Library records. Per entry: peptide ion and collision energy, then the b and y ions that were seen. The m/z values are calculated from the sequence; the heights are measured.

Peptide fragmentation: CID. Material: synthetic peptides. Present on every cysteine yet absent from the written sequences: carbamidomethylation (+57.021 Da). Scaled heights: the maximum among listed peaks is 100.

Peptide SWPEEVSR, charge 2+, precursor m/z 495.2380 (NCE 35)
175.119	1	y1
262.151	1	y2
274.119	51	b2
310.156	1	y5(2+)
358.682	42	y6(2+)
361.219	1	y3
371.171	1	b3
451.722	1	y7(2+)
490.262	1	y4
619.305	1	y5
629.257	1	b5
716.357	100	y6
728.325	1	b6
815.357	1	b7
902.437	1	y7

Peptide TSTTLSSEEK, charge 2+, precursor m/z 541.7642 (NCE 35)
189.087	19	b2
276.155	8	y2
290.135	3	b3
391.182	11	b4
397.201	2	y7(2+)
405.198	8	y3
447.724	34	y8(2+)
491.240	5	y9(2+)
492.230	35	y4
504.266	27	b5
579.262	100	y5
591.298	6	b6
678.330	3	b7
692.346	48	y6
793.394	50	y7
807.373	4	b8
894.441	99	y8
936.416	7	b9
981.474	5	y9

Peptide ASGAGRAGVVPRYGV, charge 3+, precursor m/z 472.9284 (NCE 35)
159.076	7	b2
175.108	1	y2
216.098	22	b3
250.632	1	b6(2+)
286.151	1	b7(2+)
287.135	3	b4
296.166	18	y5(2+)
314.662	6	b8(2+)
338.171	1	y3
344.156	1	b5
345.700	10	y6(2+)
364.196	11	b9(2+)
395.235	15	y7(2+)
413.730	56	b10(2+)
423.745	6	y8(2+)
462.257	1	b11(2+)
494.272	1	y4
500.258	2	b6
537.314	1	y10(2+)
540.307	2	b12(2+)
565.825	19	y11(2+)
571.295	1	b7
591.325	70	y5
601.344	12	y12(2+)
621.839	2	b13(2+)
628.316	3	b8
629.854	100	y13(2+)
650.349	5	b14(2+)
673.370	17	y14(2+)
690.393	6	y6
727.385	15	b9
789.462	2	y7
826.453	5	b10
846.483	1	y8
917.520	1	y9

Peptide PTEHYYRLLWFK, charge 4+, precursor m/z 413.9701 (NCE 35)
147.113	3	y1
199.108	3	b2
233.108	25	b4(2+)
240.634	1	y3(2+)
288.181	1	y6(3+)
294.181	2	y2
297.176	1	y4(2+)
314.640	2	b5(2+)
316.484	2	b7(3+)
328.150	4	b3
342.536	1	y7(3+)
354.179	2	b8(3+)
391.873	3	b9(3+)
396.172	10	b6(2+)
396.890	23	y8(3+)
431.769	4	y6(2+)
442.577	13	y9(3+)
453.900	8	b10(3+)
465.209	11	b4
474.222	1	b7(2+)
480.261	16	y3
485.591	5	y10(3+)
513.300	28	y7(2+)
519.273	100	y11(3+)
530.764	4	b8(2+)
587.306	8	b9(2+)
593.345	2	y4
594.832	55	y8(2+)
628.273	1	b5
663.361	18	y9(2+)
680.346	18	b10(2+)
706.429	1	y5
727.883	1	y10(2+)
753.880	1	b11(2+)
778.406	1	y11(2+)
791.336	1	b6
862.530	1	y6
947.437	1	b7
1025.593	1	y7
1060.521	1	b8
1173.605	1	b9
1188.656	1	y8

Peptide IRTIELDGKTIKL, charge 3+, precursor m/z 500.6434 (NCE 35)
186.124	6	b3(2+)
187.144	4	y3(2+)
237.668	1	y4(2+)
260.197	13	y2
270.192	5	b2
301.715	3	y5(2+)
307.187	7	b5(2+)
330.226	100	y6(2+)
363.729	5	b6(2+)
371.240	3	b3
373.281	4	y3
387.740	16	y7(2+)
421.243	7	b7(2+)
444.282	34	y8(2+)
449.753	1	b8(2+)
474.329	27	y4
484.324	18	b4
508.803	1	y9(2+)
513.801	4	b9(2+)
564.325	12	b10(2+)
565.345	5	y10(2+)
602.424	7	y5
613.367	98	b5
615.869	7	y11(2+)
620.867	45	b11(2+)
659.445	19	y6
684.914	82	b12(2+)
693.919	58	y12(2+)
726.451	23	b6
774.472	22	y7
841.478	85	b7
887.556	4	y8
898.499	7	b8
1016.599	1	y9
1026.594	6	b9
1127.642	1	b10
1129.683	1	y10
1240.726	2	b11

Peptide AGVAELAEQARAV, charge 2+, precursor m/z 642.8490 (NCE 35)
189.123	1	y2
228.134	2	b3
299.171	3	b4
337.185	1	y6(2+)
345.224	16	y3
372.704	1	y7(2+)
416.262	16	y4
428.214	4	b5
429.246	1	y8(2+)
529.285	2	y10(2+)
541.298	12	b6
544.320	10	y5
548.791	100	b11(2+)
578.820	1	y11(2+)
584.309	87	b12(2+)
607.330	1	y12(2+)
612.335	12	b7
673.363	18	y6
741.378	8	b8
744.400	21	y7
857.484	10	y8
869.436	15	b9
940.473	19	b10
986.527	6	y9
1057.564	3	y10
1096.575	14	b11
1156.632	1	y11
1167.612	2	b12
1213.654	1	y12

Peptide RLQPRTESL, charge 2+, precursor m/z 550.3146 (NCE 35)
219.134	8	y2
270.192	6	b2
303.166	3	y5(2+)
326.206	17	b5(2+)
348.177	1	y3
376.730	12	b6(2+)
398.251	43	b3
441.251	95	b7(2+)
449.224	7	y4
472.264	12	y8(2+)
484.767	100	b8(2+)
495.304	7	b4
605.325	1	y5
651.405	3	b5
702.378	21	y6
752.453	5	b6
830.437	10	y7
943.521	20	y8
968.527	2	b8